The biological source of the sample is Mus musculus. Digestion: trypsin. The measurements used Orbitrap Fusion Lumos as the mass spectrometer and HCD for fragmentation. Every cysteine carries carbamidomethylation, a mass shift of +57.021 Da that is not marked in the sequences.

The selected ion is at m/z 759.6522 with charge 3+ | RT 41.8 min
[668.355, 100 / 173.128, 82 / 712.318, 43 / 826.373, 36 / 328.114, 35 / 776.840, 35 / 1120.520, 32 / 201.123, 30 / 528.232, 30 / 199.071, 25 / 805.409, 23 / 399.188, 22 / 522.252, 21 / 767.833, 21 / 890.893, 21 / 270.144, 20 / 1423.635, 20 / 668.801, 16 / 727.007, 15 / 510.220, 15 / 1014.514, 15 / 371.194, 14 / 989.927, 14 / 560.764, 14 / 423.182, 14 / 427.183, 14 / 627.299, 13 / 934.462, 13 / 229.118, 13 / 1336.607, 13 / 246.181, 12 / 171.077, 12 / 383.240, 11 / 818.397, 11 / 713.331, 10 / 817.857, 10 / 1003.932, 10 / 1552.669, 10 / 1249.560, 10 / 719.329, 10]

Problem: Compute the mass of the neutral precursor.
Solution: Mass (neutral) 2275.935 Da, computed as (m/z − 1.00728) × 3.

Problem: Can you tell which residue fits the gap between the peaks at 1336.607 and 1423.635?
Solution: The separation is 87.028, consistent with serine (S) at residue mass 87.032.

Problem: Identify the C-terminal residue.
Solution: Lysine (K)

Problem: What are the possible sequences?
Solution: SLS[Phospho]EEVESSEGEEHPGMHVK
ID confidence: firm

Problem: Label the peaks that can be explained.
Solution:
173.128	a2
201.123	b2
229.118	internal-EV
246.181	y2
270.144	b3-H3PO4
383.240	y3
399.188	b4-H3PO4
423.182	internal-HPGM
522.252	internal-PGMHV
528.232	b5-H3PO4
560.764	y10 2+
627.299	b6-H3PO4
668.355	y6
668.801	y12 2+
712.318	y13 2+
767.833	y14-H2O 2+
776.840	y14 2+
805.409	y7
817.857	y15-NH3 2+
826.373	y15 2+
890.893	y16 2+
934.462	y8
989.927	y18-H3PO4 2+
1120.520	y10
1249.560	y11
1336.607	y12
1423.635	y13
1552.669	y14

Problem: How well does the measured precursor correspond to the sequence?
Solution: Taking 759.6508 as the calculated m/z, the error equals +1.9 ppm.

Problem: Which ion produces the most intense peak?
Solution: m/z 668.355 represents y6, namely the last 6 residues (PGMHVK), charge 1+.

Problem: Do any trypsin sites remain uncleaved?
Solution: Count: 0.

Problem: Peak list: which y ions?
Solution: y2, y3, y6, y7, y8, y10, y11, y12, y13, y14, y15 and y16.